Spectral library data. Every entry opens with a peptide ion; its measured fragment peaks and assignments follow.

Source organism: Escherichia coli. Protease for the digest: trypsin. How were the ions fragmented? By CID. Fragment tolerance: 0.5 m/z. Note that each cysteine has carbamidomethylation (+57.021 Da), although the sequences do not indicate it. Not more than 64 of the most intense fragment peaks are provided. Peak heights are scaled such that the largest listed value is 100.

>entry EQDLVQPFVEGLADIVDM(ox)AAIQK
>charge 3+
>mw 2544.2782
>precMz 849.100
peak_mz & INTENSITY & Ion \\
258.06 & 6 & b2 \\
355.11 & 8 & b3-18 \\
388.25 & 23 & y3 \\
459.25 & 9 & y4 \\
460.23 & 8 &  \\
468.18 & 29 & b4-18 \\
567.29 & 29 & b5-18 \\
568.17 & 9 & b5-18 iso1 \\
585.12 & 9 & b5 \\
586.27 & 7 &  \\
643.39 & 6 & y12-18^2+ \\
713.38 & 16 & b6 \\
714.33 & 15 &  \\
748.89 & 6 &  \\
772.24 & 7 &  \\
784.47 & 15 &  \\
792.26 & 17 & y7 \\
793.30 & 8 & y7 iso1 \\
799.96 & 9 &  \\
803.13 & 7 &  \\
805.04 & 6 &  \\
813.96 & 7 &  \\
821.44 & 9 &  \\
827.71 & 10 &  \\
831.53 & 9 &  \\
837.32 & 7 &  \\
877.70 & 6 & b16^2+ \\
891.45 & 16 & y8 \\
912.54 & 7 &  \\
917.25 & 50 & y17^2+ \\
918.08 & 11 &  \\
957.47 & 6 & b8 \\
964.14 & 6 &  \\
972.46 & 12 & y18-17^2+ or y18-18^2+ \\
973.46 & 18 &  \\
981.31 & 100 & y18^2+ \\
982.09 & 32 &  \\
982.89 & 8 &  \\
1004.63 & 10 & y9 \\
1008.58 & 6 & b18^2+ \\
1029.19 & 6 &  \\
1030.72 & 39 & y19^2+ \\
1031.60 & 24 &  \\
1032.63 & 11 &  \\
1044.49 & 10 & b19^2+ \\
1045.19 & 8 &  \\
1056.58 & 6 & b9 \\
1057.81 & 9 &  \\
1068.59 & 7 &  \\
1070.53 & 6 & b20-18^2+ \\
1071.54 & 7 &  \\
1079.93 & 42 & b20^2+ \\
1080.63 & 10 &  \\
1083.64 & 7 &  \\
1086.76 & 12 &  \\
1127.94 & 11 &  \\
1136.36 & 40 & b21^2+ \\
1137.12 & 14 &  \\
1138.28 & 10 &  \\
1151.23 & 7 &  \\
1181.62 & 8 &  \\
1356.68 & 9 &  \\
1445.65 & 7 &  \\
1574.79 & 6 &  \\
Assignment confidence: 0.99

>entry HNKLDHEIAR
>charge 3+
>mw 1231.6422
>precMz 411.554
peak_mz & INTENSITY & Ion \\
129.10 & 4 &  \\
130.13 & 4 &  \\
147.13 & 8 &  \\
175.17 & 4 & y1 \\
195.13 & 7 &  \\
226.07 & 3 &  \\
237.19 & 3 &  \\
244.14 & 4 &  \\
248.16 & 6 &  \\
252.15 & 4 & b2 \\
265.14 & 4 &  \\
266.14 & 4 &  \\
269.05 & 4 &  \\
274.16 & 4 &  \\
275.13 & 7 &  \\
276.07 & 3 &  \\
284.21 & 10 &  \\
298.03 & 5 &  \\
304.26 & 17 &  \\
305.19 & 6 &  \\
306.09 & 4 &  \\
313.30 & 27 & y5^2+ \\
329.40 & 4 &  \\
335.80 & 11 &  \\
347.26 & 13 &  \\
351.70 & 4 &  \\
352.87 & 3 &  \\
355.05 & 5 &  \\
359.20 & 10 & y3 \\
360.21 & 4 &  \\
366.05 & 3 &  \\
367.07 & 5 &  \\
369.33 & 3 &  \\
371.79 & 6 &  \\
372.98 & 5 &  \\
373.70 & 4 &  \\
375.30 & 8 &  \\
376.15 & 6 &  \\
380.23 & 6 & b3 \\
381.09 & 4 &  \\
383.08 & 9 &  \\
384.15 & 7 &  \\
389.32 & 5 &  \\
390.24 & 3 &  \\
393.14 & 81 &  \\
394.06 & 36 &  \\
395.10 & 6 &  \\
399.69 & 9 &  \\
400.31 & 9 &  \\
402.39 & 100 &  \\
403.31 & 10 &  \\
405.81 & 61 & parent-18^3+ \\
437.73 & 8 &  \\
488.29 & 10 & y4 \\
491.50 & 7 &  \\
518.23 & 20 &  \\
519.14 & 4 &  \\
539.55 & 5 &  \\
548.52 & 18 & y9^2+ \\
559.32 & 3 &  \\
608.36 & 10 & b5 \\
609.28 & 3 & b5 iso1 \\
625.38 & 6 & y5 \\
626.36 & 3 &  \\
Assignment confidence: 0.99

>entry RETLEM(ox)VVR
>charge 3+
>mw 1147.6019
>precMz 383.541
peak_mz & INTENSITY & Ion \\
130.02 & 10 &  \\
175.14 & 19 & y1 \\
182.19 & 13 &  \\
185.16 & 7 &  \\
228.69 & 18 &  \\
236.69 & 25 &  \\
241.76 & 11 & b4-18^2+ \\
250.47 & 19 &  \\
260.72 & 75 & y4^2+ \\
261.80 & 7 &  \\
274.18 & 48 & y2 \\
275.15 & 6 &  \\
277.02 & 18 &  \\
281.16 & 7 &  \\
286.19 & 13 & b2 \\
306.11 & 6 & b5-18^2+ \\
312.22 & 11 &  \\
315.28 & 64 & b5^2+ \\
316.36 & 12 &  \\
325.32 & 47 & y5^2+ \\
326.25 & 8 &  \\
340.02 & 9 &  \\
347.35 & 8 &  \\
355.17 & 14 &  \\
356.40 & 20 &  \\
362.39 & 54 &  \\
363.19 & 10 &  \\
365.32 & 23 &  \\
366.18 & 11 &  \\
369.15 & 8 & b3-18 \\
371.82 & 64 &  \\
373.25 & 76 & y3 \\
374.30 & 48 &  \\
375.11 & 22 &  \\
376.38 & 13 &  \\
377.59 & 53 & parent-18^3+ \\
387.17 & 24 & b3 \\
388.48 & 21 &  \\
389.19 & 10 &  \\
424.39 & 16 &  \\
425.24 & 10 &  \\
429.38 & 7 & b7-18^2+ \\
438.39 & 29 & b7^2+ \\
439.34 & 5 &  \\
457.20 & 8 &  \\
473.34 & 7 &  \\
481.61 & 8 &  \\
482.32 & 39 &  \\
486.24 & 24 &  \\
487.98 & 9 & b8^2+ or y8-18^2+ \\
488.94 & 6 &  \\
500.29 & 100 & b4 \\
501.26 & 29 & b4 iso1 \\
520.28 & 91 & y4 \\
521.27 & 30 & y4 iso1 \\
522.27 & 17 &  \\
579.29 & 6 &  \\
585.35 & 12 &  \\
629.32 & 42 & b5 \\
630.31 & 15 & b5 iso1 \\
631.31 & 14 &  \\
649.23 & 16 & y5 \\
650.23 & 6 & y5 iso1 \\
776.42 & 7 & b6 \\
Assignment confidence: 0.99

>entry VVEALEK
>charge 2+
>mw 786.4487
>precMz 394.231
peak_mz & INTENSITY & Ion \\
171.09 & 26 & a2 \\
172.07 & 2 &  \\
173.10 & 3 &  \\
199.14 & 28 & b2 \\
200.13 & 3 &  \\
201.18 & 3 &  \\
247.09 & 2 &  \\
306.12 & 3 &  \\
328.21 & 2 & b3 \\
329.21 & 3 &  \\
330.20 & 3 &  \\
345.17 & 1 &  \\
376.17 & 4 &  \\
377.02 & 5 &  \\
385.42 & 13 & parent-18^2+ \\
386.30 & 4 &  \\
388.49 & 1 &  \\
389.18 & 1 &  \\
443.28 & 1 &  \\
458.23 & 1 &  \\
459.22 & 3 &  \\
460.26 & 6 & y4 \\
461.23 & 1 & y4 iso1 \\
512.29 & 1 & b5 \\
571.25 & 2 &  \\
588.41 & 9 &  \\
589.28 & 100 & y5 \\
590.30 & 26 & y5 iso1 \\
591.26 & 6 &  \\
629.33 & 1 &  \\
641.40 & 2 & b6 \\
688.40 & 8 & y6 \\
689.40 & 2 & y6 iso1 \\
Assignment confidence: 0.99